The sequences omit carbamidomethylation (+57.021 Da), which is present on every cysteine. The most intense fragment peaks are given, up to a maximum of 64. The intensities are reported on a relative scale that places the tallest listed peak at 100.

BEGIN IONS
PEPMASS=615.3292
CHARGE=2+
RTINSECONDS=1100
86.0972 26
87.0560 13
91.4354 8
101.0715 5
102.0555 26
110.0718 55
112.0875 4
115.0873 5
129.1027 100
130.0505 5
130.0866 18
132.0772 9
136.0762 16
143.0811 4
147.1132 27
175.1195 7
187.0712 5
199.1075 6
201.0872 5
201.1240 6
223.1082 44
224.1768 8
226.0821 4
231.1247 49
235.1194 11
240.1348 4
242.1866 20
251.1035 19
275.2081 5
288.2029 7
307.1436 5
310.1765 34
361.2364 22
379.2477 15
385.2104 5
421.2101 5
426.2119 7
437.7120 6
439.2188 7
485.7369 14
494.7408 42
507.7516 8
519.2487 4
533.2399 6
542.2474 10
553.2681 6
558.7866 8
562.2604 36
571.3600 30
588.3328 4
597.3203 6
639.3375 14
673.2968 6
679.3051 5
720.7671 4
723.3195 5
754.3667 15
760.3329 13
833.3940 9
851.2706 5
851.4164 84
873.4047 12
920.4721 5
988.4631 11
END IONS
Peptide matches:
1) IKHPN[Deamidated]SIEYK	0.99
PTMs: deamidation on N5; Molecular formula: C56H88N14O17; Monoisotopic mass: 1228.6452 Da; Matched intensity: 60%; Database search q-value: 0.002; Source protein: Serine/threonine-protein kinase TAO1 (Taok1, Q5F2E8); Protein's organism: Mus musculus; Neutral mass: 1228.644 Da; Residues whose order the peaks leave open: S6-I7
Explained peaks: y1-H2O+ at 129.1027, y7+ at 851.4164, immonium H at 110.0718, y8++ at 494.7408, y2+ at 310.1765, y1+ at 147.1132, immonium E at 102.0555, immonium L/I at 86.0972, b3-H2O+ at 361.2364, b2+ at 242.1866, y1-NH3+ at 130.0866, immonium Y at 136.0762, y6+ at 754.3667, b3+ at 379.2477, y8-H2O++ at 485.7369, y5+ at 639.3375, int. HP at 235.1194, int. PN[Deamidated]SIE at 542.2474, y9++ at 558.7866, b2-H2O+ at 224.1768, y7++ at 426.2119, y3+ at 439.2188, int. SI at 201.1240, y3-H2O+ at 421.2101

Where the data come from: The sample originates from Mus musculus. Digestion of the proteins employed trypsin. How were the spectra acquired? On Q Exactive, using HCD.